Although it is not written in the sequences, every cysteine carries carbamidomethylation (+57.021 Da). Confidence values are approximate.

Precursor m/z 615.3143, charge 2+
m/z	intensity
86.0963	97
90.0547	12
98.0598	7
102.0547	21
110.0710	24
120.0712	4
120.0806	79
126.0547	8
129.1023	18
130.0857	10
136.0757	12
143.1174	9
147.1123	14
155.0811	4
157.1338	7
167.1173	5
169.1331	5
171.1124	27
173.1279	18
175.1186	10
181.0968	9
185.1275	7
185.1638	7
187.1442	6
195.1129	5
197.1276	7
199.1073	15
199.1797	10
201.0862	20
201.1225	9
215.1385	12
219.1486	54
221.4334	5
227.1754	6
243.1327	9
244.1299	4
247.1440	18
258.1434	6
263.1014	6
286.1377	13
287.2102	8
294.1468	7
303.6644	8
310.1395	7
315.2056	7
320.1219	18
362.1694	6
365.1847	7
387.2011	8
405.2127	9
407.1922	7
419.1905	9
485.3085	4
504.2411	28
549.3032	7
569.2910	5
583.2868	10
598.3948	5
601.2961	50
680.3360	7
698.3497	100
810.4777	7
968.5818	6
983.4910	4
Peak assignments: 86.0963 is imm L/I | 120.0806 is imm F | 129.1023 is y1-H2O | 130.0857 is y1-NH3 | 136.0757 is imm Y | 143.1174 is int GI-CO | 147.1123 is y1 | 167.1173 is int PP-CO | 171.1124 is int GI | 195.1129 is int PP | 219.1486 is a2 | 244.1299 is y2 | 247.1440 is b2 | 263.1014 is int FD | 286.1377 is int DGI | 320.1219 is int FDG | 362.1694 is b3 | 407.1922 is y3 | 419.1905 is b4 | 504.2411 is y4 | 583.2868 is y5-H2O | 601.2961 is y5 | 680.3360 is y6-H2O | 698.3497 is y6 | 983.4910 is y9
Proposed peptide: VFDGIPPPYD[Dehydrated]K [very likely, 90%]
Modifications: dehydration on D10
Formula: C60H84N12O16
Theoretical neutral mass: 1228.6128 Da
Matched intensity: 64%
Stretches of unproven order: V1-F2

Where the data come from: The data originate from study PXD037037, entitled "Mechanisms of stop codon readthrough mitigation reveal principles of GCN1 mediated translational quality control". Species in the dataset: Caenorhabditis elegans and Homo sapiens. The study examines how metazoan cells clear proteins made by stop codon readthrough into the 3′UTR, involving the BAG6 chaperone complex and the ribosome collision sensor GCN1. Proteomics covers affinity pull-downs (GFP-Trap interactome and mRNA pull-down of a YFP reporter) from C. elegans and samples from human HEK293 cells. Enzyme used for proteolysis: trypsin. Acquired on Q Exactive HF with HCD.